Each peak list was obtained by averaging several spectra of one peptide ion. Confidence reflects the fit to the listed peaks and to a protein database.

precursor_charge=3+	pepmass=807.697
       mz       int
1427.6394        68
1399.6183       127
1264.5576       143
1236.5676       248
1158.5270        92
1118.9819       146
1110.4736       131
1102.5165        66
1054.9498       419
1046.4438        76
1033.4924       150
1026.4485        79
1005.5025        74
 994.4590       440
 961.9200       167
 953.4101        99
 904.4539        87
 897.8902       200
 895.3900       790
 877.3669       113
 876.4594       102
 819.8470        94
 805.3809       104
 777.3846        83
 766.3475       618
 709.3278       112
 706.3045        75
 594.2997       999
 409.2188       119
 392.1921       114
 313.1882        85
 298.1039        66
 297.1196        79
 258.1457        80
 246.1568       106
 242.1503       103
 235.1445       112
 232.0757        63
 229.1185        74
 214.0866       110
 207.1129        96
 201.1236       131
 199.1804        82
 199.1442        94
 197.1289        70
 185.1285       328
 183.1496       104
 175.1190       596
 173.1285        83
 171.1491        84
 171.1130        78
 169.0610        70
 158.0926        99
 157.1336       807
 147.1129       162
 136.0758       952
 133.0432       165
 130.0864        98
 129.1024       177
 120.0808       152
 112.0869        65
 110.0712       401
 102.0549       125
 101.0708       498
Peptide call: ALQGEQGVVEC(+57.02)AYVEGDGQYAR with a sodium ion in place of a proton (+21.982 Da) (unlocalised), 99%
Protein match: Malate dehydrogenase (mdh, P61889) | Location: 241-262
Fragment assignments: 175.12: y1+, 246.16: y2+, 409.22: y3+, 594.30: y5+, 709.33: y6+, 766.35: y7+, 895.39: y8+, 994.46: y9+, 819.85: y14++, 897.89: y16++, 961.92: y17++, 1026.45: y18++, 1054.95: y19++, 1118.98: y20++, 185.13: b2+, 313.19: b3+, 1033.49: b10+, 1264.56: b12+, 158.09: y1-NH3+, 392.19: y3-NH3+, 953.41: y17-NH3++, 1046.44: y19-NH3++, 1110.47: y20-NH3++, 157.13: a2+, 1005.50: a10+, 1236.57: a12+, 171.15: int. VV-CO, 199.14: int. VV, 201.12: int. VE-CO, 229.12: int. VE, 232.08: int. C(+57.02)A, 242.15: int. LQ, 101.07: imm. Q, 102.05: imm. E, 112.09: imm. R-NH3, 133.04: imm. C(cam), 136.08: imm. Y

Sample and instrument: Organism(s): Escherichia coli. Acquired with HCD fragmentation.